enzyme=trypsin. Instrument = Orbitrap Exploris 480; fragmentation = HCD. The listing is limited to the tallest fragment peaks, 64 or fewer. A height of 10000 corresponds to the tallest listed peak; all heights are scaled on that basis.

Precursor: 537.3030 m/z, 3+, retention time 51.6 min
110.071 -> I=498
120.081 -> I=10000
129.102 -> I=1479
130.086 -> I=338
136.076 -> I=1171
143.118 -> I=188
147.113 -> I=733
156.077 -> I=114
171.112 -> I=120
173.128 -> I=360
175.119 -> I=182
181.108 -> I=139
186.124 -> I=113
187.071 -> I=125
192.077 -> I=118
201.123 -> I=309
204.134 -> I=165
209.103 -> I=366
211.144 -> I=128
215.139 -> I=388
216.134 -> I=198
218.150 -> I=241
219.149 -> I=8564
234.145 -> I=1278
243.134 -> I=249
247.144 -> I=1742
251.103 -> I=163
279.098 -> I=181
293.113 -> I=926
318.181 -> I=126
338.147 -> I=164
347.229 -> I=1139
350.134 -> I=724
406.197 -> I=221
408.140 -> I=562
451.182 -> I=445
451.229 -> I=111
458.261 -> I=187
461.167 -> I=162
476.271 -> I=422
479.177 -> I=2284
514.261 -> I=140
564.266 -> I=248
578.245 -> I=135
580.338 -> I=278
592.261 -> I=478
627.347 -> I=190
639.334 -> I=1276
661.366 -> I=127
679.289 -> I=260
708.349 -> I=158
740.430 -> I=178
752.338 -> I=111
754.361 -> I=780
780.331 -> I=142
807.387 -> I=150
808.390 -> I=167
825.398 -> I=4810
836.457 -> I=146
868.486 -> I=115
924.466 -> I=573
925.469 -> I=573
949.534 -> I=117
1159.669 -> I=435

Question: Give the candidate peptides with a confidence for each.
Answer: LEAHPLIKDEFVAK
Chance of being right: 0.99

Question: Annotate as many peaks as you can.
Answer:
120.081: Imm-F
129.102: y1-18
147.113: y1
110.071: Imm-H
1159.669: y10
215.139: a2
130.086: y1-17
201.123: y2-17
580.338: y10(2+)
243.134: b2
218.150: y2
338.147: int. EAH
708.349: y6
836.457: y7
661.366: b6
949.534: y8
451.229: b4
Likely also present: FVADYEISK (2+, m/z 536.27): y2 234.145, b2 247.144, b3 318.181, y3 347.229, y4 476.271, y5 639.334, y6 754.361, y7 825.398, y8 924.466